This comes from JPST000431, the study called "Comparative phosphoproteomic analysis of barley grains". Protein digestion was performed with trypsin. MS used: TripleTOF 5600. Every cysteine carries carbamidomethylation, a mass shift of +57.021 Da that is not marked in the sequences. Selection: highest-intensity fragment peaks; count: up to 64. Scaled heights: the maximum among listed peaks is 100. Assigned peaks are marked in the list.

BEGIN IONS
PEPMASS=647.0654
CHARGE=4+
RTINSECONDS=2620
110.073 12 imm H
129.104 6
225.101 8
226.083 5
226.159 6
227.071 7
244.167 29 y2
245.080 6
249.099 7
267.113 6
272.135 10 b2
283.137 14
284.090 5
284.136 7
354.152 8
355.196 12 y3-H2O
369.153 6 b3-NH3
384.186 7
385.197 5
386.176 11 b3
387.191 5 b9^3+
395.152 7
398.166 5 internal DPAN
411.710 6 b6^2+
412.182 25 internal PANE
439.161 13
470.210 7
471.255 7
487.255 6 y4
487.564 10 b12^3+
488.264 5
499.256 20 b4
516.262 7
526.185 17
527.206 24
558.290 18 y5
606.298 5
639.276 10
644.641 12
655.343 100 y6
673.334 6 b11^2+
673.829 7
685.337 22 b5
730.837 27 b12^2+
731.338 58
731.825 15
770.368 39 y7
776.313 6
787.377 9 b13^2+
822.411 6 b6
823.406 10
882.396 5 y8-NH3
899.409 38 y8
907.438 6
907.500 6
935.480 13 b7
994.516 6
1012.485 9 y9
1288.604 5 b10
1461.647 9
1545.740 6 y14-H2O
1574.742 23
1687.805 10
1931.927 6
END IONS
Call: DRNLWHLSHEGDLLEDPANEPK [about even]; or DRNLWHLSHEGDILEDPANEPK [about even]
These differ only by I and L, which have the same mass.
Observed mass: 2584.232 Da